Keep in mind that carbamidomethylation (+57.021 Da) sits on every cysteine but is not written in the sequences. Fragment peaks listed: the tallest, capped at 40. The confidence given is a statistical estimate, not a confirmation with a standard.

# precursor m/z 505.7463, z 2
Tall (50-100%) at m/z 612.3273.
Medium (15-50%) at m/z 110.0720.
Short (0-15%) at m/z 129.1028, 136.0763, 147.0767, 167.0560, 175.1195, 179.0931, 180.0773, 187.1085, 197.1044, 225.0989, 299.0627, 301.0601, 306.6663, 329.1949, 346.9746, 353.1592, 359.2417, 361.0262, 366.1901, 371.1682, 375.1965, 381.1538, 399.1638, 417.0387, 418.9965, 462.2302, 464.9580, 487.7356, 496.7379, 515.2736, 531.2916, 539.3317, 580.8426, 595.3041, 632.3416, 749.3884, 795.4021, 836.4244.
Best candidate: SSSHPWGPR [99%]
PTMs: none | Molecular formula: C44H63N15O13 | Monoisotopic mass: 1009.4730 Da | Precursor error: +5.0 ppm | Explained intensity: 65% | Bonds covered: 7 of 8
Ions assigned:
110.0720 → immonium H
147.0767 → a2
175.1195 → y1
197.1044 → int. SH-CO
225.0989 → int. SH
306.6663 → y5++
329.1949 → y3
371.1682 → a4
375.1965 → y6++
381.1538 → b4-H2O
399.1638 → b4
462.2302 → y8++
496.7379 → precursor-H2O++
515.2736 → y4
595.3041 → y5-NH3
612.3273 → y5
749.3884 → y6
836.4244 → y7

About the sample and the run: Sample: Homo sapiens. Fragmentation: HCD.